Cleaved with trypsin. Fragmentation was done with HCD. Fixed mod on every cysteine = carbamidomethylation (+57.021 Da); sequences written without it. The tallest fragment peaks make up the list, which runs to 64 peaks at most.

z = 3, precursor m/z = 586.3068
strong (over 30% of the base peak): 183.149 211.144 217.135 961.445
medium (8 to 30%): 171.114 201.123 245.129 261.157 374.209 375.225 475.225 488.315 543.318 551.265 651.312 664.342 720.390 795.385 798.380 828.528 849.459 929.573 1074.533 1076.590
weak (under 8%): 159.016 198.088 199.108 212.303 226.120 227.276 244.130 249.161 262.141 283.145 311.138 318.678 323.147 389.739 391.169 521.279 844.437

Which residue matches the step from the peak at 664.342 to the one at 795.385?
The residue mass of methionine (M) is 131.040, which matches the gap of 131.043.

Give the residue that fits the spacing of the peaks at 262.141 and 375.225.
The two peaks differ by 113.084; this matches leucine or isoleucine (L/I), residue mass 113.084.

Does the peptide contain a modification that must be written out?
Modifications to report: none.

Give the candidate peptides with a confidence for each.
DIGHQIMLETMILDK - firm

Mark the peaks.
201.123 -> a(2), 244.130 -> y(2)-H2O, 262.141 -> y(2), 375.225 -> y(3), 488.315 -> y(4), 551.265 -> b(5), 664.342 -> b(6), 720.390 -> y(6), 795.385 -> b(7)